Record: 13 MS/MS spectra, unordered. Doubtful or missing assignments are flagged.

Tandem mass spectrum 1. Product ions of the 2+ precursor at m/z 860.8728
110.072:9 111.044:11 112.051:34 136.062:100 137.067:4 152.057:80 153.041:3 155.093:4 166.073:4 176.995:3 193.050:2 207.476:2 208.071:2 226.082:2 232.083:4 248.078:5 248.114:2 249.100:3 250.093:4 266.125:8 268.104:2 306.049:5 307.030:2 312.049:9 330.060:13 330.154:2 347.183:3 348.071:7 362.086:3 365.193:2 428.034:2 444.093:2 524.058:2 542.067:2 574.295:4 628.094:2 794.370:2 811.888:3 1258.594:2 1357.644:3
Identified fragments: y6 at 574.30; b2 at 266.13; b3 at 365.19; y15-H3PO4 at 1258.59; y16-H3PO4 at 1357.64; b2-H2O at 248.11; b2-NH3 at 249.10; b3-H2O at 347.18; precursor-H3PO4++ at 811.89; Imm-H at 110.07
Top hit: HQVNGSASAGAS[+79.9663]PSGTGR
ID confidence: 35%
Not ruled out: HQVNGSAS[+79.9663]AGASPSGTGR (prob. 15%); HQVNGS[+79.9663]ASAGASPSGTGR (prob. 10%)

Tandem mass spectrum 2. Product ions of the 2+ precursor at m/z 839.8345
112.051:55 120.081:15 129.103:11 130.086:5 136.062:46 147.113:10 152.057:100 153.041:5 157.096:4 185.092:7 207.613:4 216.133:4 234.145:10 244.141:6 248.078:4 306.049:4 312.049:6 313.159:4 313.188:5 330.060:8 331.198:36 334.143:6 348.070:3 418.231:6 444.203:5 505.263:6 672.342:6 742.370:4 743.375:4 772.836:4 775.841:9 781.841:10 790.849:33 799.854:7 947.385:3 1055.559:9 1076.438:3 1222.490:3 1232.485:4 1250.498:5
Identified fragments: y1 at 147.11; y2 at 234.15; y3 at 331.20; y4 at 418.23; y5 at 505.26; b2 at 244.14; y1-H2O at 129.10; y1-NH3 at 130.09; y2-H2O at 216.13; y3-H2O at 313.19; b3-H3PO4 at 313.16; b4-H3PO4 at 444.20; b9-H3PO4 at 947.39; b10-H3PO4 at 1076.44; b12-H3PO4 at 1250.50; precursor-H3PO4++ at 790.85
Top hit: RSS[+79.9663]MSEASEESSPSK
ID confidence: 60%
Not ruled out: RSSMS[+79.9663]EASEESSPSK (prob. 15%); RSSMSEAS[+79.9663]EESSPSK (prob. 15%); RS[+79.9663]SMSEASEESSPSK (prob. 10%)
Protein match: Phosphatidate cytidylyltransferase (NCU09643, Q7S279)

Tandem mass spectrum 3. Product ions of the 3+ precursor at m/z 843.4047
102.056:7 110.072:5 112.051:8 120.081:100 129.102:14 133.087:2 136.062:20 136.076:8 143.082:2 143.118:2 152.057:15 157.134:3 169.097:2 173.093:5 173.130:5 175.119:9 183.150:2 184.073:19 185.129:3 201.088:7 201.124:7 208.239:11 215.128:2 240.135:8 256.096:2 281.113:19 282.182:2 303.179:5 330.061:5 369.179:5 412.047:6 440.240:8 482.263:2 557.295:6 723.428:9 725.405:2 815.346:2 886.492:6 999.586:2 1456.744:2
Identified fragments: y1 at 175.12; y2 at 303.18; y3 at 440.24; y6 at 723.43; y7 at 886.49; y8 at 999.59; b2 at 185.13; b4-H3PO4 at 369.18; b5-H3PO4 at 482.26; a2 at 157.13; Imm-E at 102.06; Imm-H at 110.07; Imm-Y at 136.08
Top hit: IAS[+79.9663]DLSVIESSAEM[+15.9949]LYGLIHQR
ID confidence: 45%
Not ruled out: IASDLSVIES[+79.9663]SAEM[+15.9949]LYGLIHQR (prob. 15%); IASDLSVIESS[+79.9663]AEM[+15.9949]LYGLIHQR (prob. 15%); IASDLS[+79.9663]VIESSAEM[+15.9949]LYGLIHQR (prob. 10%)
Protein match: Casein kinase II subunit beta-1 (ckb-1, Q8TG12)

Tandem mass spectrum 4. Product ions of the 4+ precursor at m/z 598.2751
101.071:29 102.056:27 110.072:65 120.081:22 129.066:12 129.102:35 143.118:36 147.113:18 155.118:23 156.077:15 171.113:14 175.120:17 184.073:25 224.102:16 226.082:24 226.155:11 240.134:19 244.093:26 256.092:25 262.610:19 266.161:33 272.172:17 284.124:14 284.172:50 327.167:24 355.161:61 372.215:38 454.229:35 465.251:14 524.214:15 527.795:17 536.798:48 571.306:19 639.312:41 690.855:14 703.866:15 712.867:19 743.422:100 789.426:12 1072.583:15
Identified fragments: y1 at 147.11; y2 at 284.17; y9 at 1072.58; y9++ at 536.80; y1-H2O at 129.10; y2-H2O at 266.16; y9-H2O++ at 527.80; y10-H3PO4++ at 571.31; b3-H3PO4 at 284.12; b4-H3PO4 at 355.16; b5-H3PO4 at 454.23; b7-H3PO4 at 639.31; Imm-Q at 101.07; Imm-E at 102.06; Imm-H at 110.07
Top hit: VDS[+79.9663]AVQGLEATS[+79.9663]PPKESHIHK
ID confidence: 85%
Explained intensity: 47% | Protein match: DUF6699 domain-containing protein (NCU05498, Q7S6U1)

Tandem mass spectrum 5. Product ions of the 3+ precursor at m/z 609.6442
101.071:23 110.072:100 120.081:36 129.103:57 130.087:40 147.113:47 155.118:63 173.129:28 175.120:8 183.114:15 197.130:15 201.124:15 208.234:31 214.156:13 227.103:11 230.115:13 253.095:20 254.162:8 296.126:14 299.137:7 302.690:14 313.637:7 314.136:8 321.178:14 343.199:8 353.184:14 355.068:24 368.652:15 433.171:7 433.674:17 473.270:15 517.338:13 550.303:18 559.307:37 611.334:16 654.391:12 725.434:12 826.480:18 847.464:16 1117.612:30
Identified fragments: y1 at 147.11; y5 at 517.34; y6 at 654.39; y7 at 725.43; y8 at 826.48; y11 at 1117.61; y11++ at 559.31; b2 at 201.12; y1-H2O at 129.10; y1-NH3 at 130.09; y9-H2O++ at 473.27; y11-H2O++ at 550.30; b2-H2O at 183.11; a2 at 173.13; internal TQ at 230.12; internal TQL at 343.20; Imm-Q at 101.07; Imm-H at 110.07
Top hit: SIS[+79.9663]TQLPGHTAHGLSLK
ID confidence: 45%
Not ruled out: SIST[+79.9663]QLPGHTAHGLSLK (prob. 25%); S[+79.9663]ISTQLPGHTAHGLSLK (prob. 20%)
Protein match: Uncharacterized protein (NCU00388, Q7RYS2)

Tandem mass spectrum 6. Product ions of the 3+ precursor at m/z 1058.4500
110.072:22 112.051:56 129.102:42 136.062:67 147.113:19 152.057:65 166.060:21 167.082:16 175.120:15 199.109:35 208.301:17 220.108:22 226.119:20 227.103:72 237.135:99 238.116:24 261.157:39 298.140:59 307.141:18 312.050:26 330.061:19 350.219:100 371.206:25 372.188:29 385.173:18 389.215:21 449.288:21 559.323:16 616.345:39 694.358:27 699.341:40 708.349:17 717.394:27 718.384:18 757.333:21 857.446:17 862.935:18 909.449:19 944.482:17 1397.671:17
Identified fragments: y1 at 147.11; y2 at 261.16; y3 at 389.22; y5 at 559.32; y6 at 616.35; y7 at 717.39; y15++ at 757.33; b2 at 237.14; b3 at 350.22; b4 at 449.29; b9 at 909.45; y1-H2O at 129.10; y3-H2O at 371.21; y3-NH3 at 372.19; y9-H3PO4 at 857.45; y10-H3PO4 at 944.48; y15-H3PO4++ at 708.35; internal PE-CO at 199.11; internal PE at 227.10; internal APE at 298.14; internal PEAS at 385.17; Imm-H at 110.07
Top hit: VHLVGDSNSNSGSAS[+79.9663]PAPEASSSS[+79.9663]ATGGIQNK
ID confidence: 50%
Not ruled out: VHLVGDSNSNS[+79.9663]GSASPAPEASSSS[+79.9663]ATGGIQNK (prob. 10%); VHLVGDSNSNSGS[+79.9663]ASPAPEASSSS[+79.9663]ATGGIQNK (prob. 10%); VHLVGDSNSNSGSAS[+79.9663]PAPEASSS[+79.9663]SATGGIQNK (prob. 5%)

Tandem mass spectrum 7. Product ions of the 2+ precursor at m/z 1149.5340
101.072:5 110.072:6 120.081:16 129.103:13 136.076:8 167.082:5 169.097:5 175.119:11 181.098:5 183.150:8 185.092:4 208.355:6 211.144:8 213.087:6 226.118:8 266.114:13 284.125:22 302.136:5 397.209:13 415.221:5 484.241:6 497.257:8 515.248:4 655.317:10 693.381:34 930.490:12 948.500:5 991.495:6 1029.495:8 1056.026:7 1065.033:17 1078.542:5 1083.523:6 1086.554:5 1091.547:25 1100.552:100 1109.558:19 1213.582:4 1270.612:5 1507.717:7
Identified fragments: y5 at 497.26; y7 at 693.38; b11 at 1270.61; y10-H3PO4 at 930.49; b14-H3PO4 at 1507.72; b20-H3PO4++ at 1056.03; precursor-H3PO4++ at 1100.55; internal PA at 169.10; Imm-H at 110.07; Imm-F at 120.08; Imm-Y at 136.08
Top hit: ESVSFYNTVSRPAS[+79.9663]PVGGHRA
ID confidence: 50%

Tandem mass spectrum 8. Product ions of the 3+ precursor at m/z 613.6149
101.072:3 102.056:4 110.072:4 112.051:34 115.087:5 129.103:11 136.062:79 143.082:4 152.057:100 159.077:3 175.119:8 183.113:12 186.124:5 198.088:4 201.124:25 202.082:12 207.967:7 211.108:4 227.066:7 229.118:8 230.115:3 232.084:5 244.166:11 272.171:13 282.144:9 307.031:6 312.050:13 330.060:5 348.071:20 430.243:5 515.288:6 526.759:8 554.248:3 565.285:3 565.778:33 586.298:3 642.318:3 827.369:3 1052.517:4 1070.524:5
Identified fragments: y2 at 244.17; y5 at 515.29; b2 at 229.12; y1-H2O at 129.10; y11-H3PO4 at 1070.52; y13-H3PO4++ at 642.32; b2-H2O at 211.11; b3-H2O at 282.14; b6-H2O at 554.25; a1 at 102.06; a2 at 201.12
Top hit: EVAASNVSGGES[+79.9663]RPSSPK
ID confidence: 30%
Not ruled out: EVAASNVS[+79.9663]GGESRPSSPK (prob. 25%); EVAASNVSGGESRPSS[+79.9663]PK (prob. 25%); EVAASNVSGGESRPS[+79.9663]SPK (prob. 5%)
Protein match: histidine kinase (NCU01823, Q7RWB9)

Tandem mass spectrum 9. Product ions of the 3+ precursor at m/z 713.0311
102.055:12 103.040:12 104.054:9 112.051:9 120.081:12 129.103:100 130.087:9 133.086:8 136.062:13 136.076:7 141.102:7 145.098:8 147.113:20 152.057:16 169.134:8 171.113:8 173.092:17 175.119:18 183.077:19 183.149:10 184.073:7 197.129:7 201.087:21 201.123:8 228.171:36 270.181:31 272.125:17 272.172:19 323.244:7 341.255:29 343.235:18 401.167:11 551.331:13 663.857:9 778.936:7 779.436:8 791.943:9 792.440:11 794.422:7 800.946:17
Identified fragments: y1 at 147.11; y3 at 343.24; b2 at 228.17; b3 at 341.26; b5++ at 270.18; y1-H2O at 129.10; y1-NH3 at 130.09; b3-H2O at 323.24
Top hit: VKIPTGPAATS[+79.9663]RPVS[+79.9663]TAPVK
ID confidence: 20%
Not ruled out: VKIPTGPAATSRPVS[+79.9663]T[+79.9663]APVK (prob. 15%); VKIPTGPAATS[+79.9663]RPVST[+79.9663]APVK (prob. 10%); VKIPTGPAAT[+79.9663]SRPVS[+79.9663]TAPVK (prob. 10%)

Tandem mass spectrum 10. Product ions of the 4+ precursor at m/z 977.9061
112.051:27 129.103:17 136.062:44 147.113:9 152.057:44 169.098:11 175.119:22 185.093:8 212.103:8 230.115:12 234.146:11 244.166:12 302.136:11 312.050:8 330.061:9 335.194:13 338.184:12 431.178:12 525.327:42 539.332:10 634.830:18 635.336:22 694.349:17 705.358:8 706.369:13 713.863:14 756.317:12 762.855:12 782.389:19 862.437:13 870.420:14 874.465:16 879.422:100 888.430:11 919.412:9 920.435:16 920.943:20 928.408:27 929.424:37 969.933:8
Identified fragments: y1 at 147.11; y2 at 234.15; y3 at 335.19; y7 at 635.34; y8 at 706.37; y10 at 874.47; b3 at 302.14; b4 at 431.18; y1-H2O at 129.10
Top hit: SDVEMADASAAQT[+79.9663]PAPESAAQTQQTDDAS[+79.9663]PAASAAATSK
ID confidence: 25%
Not ruled out: SDVEMADAS[+79.9663]AAQTPAPESAAQTQQTDDAS[+79.9663]PAASAAATSK (prob. 15%)

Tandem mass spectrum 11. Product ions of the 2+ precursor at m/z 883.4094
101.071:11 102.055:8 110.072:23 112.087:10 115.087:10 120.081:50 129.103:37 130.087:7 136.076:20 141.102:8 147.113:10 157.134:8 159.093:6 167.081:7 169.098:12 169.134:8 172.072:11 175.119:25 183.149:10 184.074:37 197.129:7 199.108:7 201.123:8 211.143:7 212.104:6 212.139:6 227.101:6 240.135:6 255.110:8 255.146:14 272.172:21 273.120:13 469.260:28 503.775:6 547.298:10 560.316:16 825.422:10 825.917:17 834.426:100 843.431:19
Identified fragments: y1 at 175.12; y2 at 272.17; y4 at 547.30; y7++ at 469.26; b2 at 172.07; b3 at 273.12; y2-NH3 at 255.15; y8-H3PO4++ at 503.78; y9-H3PO4++ at 560.32; b3-H2O at 255.11; precursor-H3PO4++ at 834.43; Imm-Q at 101.07; Imm-E at 102.06; Imm-H at 110.07; Imm-R-NH3 at 112.09; Imm-F at 120.08
Top hit: GNTFEIS[+79.9663]PHRFQPR
ID confidence: 99%
Explained intensity: 56% | Protein match: Mannan polymerase II complex ANP1 subunit (NCU08024, Q7SAL7)

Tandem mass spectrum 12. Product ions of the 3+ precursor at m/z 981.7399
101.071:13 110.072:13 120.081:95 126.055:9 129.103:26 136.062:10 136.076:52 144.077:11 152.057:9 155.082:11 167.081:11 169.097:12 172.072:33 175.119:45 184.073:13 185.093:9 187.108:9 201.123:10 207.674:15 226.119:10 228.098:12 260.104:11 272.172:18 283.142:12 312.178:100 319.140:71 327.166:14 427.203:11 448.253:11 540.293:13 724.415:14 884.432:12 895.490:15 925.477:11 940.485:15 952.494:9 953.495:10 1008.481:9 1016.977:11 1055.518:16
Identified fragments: y1 at 175.12; y2 at 312.18; y3 at 427.20; y4 at 540.29; y6 at 724.42; y8 at 940.49; y9 at 1055.52; b2 at 172.07; b3 at 319.14; a2 at 144.08; internal PG at 155.08; internal QP at 226.12; internal QPG at 283.14; Imm-Q at 101.07; Imm-H at 110.07; Imm-F at 120.08; Imm-Y at 136.08
Top hit: NGFYS[+79.9663]QPGNNFSNTS[+79.9663]IDSEALLDHR
ID confidence: 20%
Not ruled out: NGFYS[+79.9663]QPGNNFS[+79.9663]NTSIDSEALLDHR (prob. 15%); NGFYSQPGNNFS[+79.9663]NTS[+79.9663]IDSEALLDHR (prob. 15%); NGFYS[+79.9663]QPGNNFSNT[+79.9663]SIDSEALLDHR (prob. 10%)

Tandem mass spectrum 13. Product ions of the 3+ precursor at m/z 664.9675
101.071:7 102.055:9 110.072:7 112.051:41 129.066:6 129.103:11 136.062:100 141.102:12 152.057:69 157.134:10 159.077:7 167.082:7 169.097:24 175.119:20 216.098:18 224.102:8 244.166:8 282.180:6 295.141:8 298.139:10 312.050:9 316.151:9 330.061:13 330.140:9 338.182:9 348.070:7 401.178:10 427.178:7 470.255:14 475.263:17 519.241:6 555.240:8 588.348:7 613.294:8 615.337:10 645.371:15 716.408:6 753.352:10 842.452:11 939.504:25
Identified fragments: y1 at 175.12; y5 at 475.26; y6 at 588.35; y7 at 645.37; y8 at 716.41; y11++ at 519.24; b2 at 216.10; b3 at 330.14; b4 at 401.18; y10-H3PO4 at 842.45; y11-H3PO4 at 939.50; y11-H3PO4++ at 470.26; internal PAE at 298.14; internal PAEEQ at 555.24; Imm-Q at 101.07; Imm-E at 102.06
Top hit: TNNAPAEEQPGS[+79.9663]AGLSAAAR selected as M+1
ID confidence: 90%
Explained intensity: 32%

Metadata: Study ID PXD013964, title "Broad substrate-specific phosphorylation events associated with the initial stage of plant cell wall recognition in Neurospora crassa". Species of origin: Neurospora crassa. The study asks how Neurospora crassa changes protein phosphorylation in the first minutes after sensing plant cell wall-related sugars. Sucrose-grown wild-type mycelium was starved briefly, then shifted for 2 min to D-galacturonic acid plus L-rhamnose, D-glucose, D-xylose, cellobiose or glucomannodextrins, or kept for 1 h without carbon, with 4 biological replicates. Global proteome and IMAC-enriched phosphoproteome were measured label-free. Digested with trypsin. The measurements were made on Q Exactive.